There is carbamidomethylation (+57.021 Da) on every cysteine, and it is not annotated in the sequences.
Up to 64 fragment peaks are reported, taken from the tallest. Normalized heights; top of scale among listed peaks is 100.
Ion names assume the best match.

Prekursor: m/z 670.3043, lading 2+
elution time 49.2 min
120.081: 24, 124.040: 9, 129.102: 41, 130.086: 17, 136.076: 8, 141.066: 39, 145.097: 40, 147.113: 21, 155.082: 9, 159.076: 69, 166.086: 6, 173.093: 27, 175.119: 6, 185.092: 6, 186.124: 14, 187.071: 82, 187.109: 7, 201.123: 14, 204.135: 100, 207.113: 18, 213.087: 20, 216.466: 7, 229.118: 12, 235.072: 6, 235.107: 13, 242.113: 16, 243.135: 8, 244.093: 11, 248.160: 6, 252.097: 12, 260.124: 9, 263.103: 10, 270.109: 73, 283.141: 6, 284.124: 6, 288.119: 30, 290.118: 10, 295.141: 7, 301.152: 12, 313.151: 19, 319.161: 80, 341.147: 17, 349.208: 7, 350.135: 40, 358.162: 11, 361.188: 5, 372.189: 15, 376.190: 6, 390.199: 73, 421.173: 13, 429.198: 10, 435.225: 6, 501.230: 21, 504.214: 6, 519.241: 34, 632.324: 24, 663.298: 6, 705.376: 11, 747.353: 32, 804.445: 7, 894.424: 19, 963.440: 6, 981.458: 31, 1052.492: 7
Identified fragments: y1 +K 147.113, y2 +G 204.135, y3 +N(+0.98) 319.161, y4 +A 390.199, y5 +E 519.241, y6 +I 632.324, y7 +D 747.353, y8 +F 894.424, y9 +S 981.458, y10 +A 1052.492, b2 +GE 187.071, b3 +T 288.119, y1-H2O 129.102, y1-NH3 130.086, y2-H2O 186.124, y2-NH3 187.109, y3-H2O 301.152, y4-H2O 372.189, y5-H2O 501.230, y9-H2O 963.440, b3-H2O 270.109, b4-H2O 341.147, a2 159.076, a3 260.124, internal-TA-CO 145.097, internal-TA-H2O 155.082, internal-TA 173.093, internal-DI-CO 201.123, internal-SF-CO 207.113, internal-DI 229.118, internal-SF 235.107, internal-IE 243.135, internal-AN(+0.98)G 244.093, internal-FD 263.103, internal-SFD 350.135, internal-DIE 358.162, internal-FDI 376.190, internal-ASFD 421.173, internal-DIEA 429.198, F immonium 120.081
Sequence: GETASFDIEAN(+0.98)GK (prob. 0.99)
PTMs: deamidation on N11
Calculated monoisotopic mass: 1338.5939 Da
Precursor mass error: +0.1 ppm
Share of listed intensity explained: 82%
Cleavages seen: 11 of 12
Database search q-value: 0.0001
From protein: DNA-directed RNA polymerase subunit beta (rpoB, B4EYU9)
Neutral mass: 1338.594 Da
Residues whose order the peaks leave open: G1-E2

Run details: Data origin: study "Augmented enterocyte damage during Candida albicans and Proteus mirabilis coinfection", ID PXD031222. Species listed for the study: Candida albicans and Proteus mirabilis HI4320. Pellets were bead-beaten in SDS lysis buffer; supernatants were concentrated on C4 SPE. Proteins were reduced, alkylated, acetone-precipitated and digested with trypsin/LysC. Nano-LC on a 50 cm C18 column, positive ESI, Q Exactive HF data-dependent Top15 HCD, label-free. Proteolytic enzyme: trypsin. The instrument used was Q Exactive HF.